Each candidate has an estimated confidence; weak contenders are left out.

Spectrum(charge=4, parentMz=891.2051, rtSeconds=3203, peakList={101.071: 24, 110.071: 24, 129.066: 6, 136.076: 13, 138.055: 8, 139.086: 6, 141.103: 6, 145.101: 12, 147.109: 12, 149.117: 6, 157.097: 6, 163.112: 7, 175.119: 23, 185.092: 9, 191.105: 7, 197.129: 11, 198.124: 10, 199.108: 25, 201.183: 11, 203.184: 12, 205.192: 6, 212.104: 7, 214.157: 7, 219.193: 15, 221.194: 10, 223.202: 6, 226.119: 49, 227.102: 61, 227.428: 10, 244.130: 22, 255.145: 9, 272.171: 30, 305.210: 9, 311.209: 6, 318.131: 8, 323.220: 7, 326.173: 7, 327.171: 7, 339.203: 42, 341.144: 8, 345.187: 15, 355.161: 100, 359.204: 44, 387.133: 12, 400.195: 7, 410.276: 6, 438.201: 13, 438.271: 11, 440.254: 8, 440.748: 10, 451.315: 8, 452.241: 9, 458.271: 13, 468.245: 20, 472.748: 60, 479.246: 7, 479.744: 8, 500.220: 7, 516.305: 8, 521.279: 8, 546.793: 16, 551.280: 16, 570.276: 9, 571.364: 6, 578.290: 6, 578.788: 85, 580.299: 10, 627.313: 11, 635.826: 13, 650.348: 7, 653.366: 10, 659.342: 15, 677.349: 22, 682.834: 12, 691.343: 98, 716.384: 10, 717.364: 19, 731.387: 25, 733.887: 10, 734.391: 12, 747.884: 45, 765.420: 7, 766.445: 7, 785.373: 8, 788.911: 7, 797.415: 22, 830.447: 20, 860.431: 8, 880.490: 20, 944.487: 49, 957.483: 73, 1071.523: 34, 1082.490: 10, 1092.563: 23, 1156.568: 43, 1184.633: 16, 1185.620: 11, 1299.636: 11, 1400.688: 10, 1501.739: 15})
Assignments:
ion	m/z
int(PEQ)	355.161
b9(2+)	691.343
b7(2+)	578.788
y8	957.483
int(PE)	227.102
b5(2+)	472.748
int(PQ)	226.119
b5	944.487
b10(2+)	747.884
y3	359.204
b7	1156.568
int(PQL)	339.203
y9	1071.523
y2	272.171
y6	731.387
int(PE-CO)	199.108
Imm-H	110.071
Imm-Q	101.071
y1	175.119
b11(2+)	797.415
b4	830.447
b5-CH4SO	880.490
int(PEQI)	468.245
b3	717.364
int(PDPQL)	551.280
y13	1501.739
y4	458.271
int(PDPQ)	438.201
b9-NH3(2+)	682.834
int(PEC(+57.02))	387.133
b8(2+)	627.313
int(VP)	197.129
y11	1299.636
int(PQLV)	438.271
b3-CH4SO	653.366
int(PQ-CO)	198.124
y12	1400.688
b2	580.299
b7-NH3(2+)	570.276
int(SP)	185.092
intact tag	305.210
y2-NH3	255.145
b1	452.241
int(DPQ)	341.144
b2-CH4SO	516.305
y7	860.431
y4-H2O	440.254
b6(2+)	521.279
y8(2+) isotope	479.744
int(TTD)	318.131
y8(2+)	479.246
int(PEC(+57.02)L)	500.220
int(NP)	212.104
b11-NH3(2+)	788.911
int(PDPQLV)	650.348
b4-CH4SO	766.445
int(VPE)	326.173
y5	571.364
int(SP-CO)	157.097
Sequence: (+304.21)-M(+15.99)QHLNPDPQLVPEQITTDINPEC(+57.02)LVSPR (99%)
PTMs: an iTRAQ 8-plex tag on the N-terminus, oxidation on M1 and carbamidomethylation on C23; Formula: C146[13C]7H249N42[15N]O50S2; Theoretical neutral mass: 3560.7910 Da; Matched intensity: 76%; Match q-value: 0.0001; Neutral mass: 3560.791 Da; Residues the ladder does not order: P12-I15, D18-I19

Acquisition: This one is from Capra hircus. Conditions of this sample: strain: Anhui white goat; material: ovary; itraq mix: prepubertal and pubertal ovaries. Digest: trypsin. The mass spectrometer was Q Exactive HF.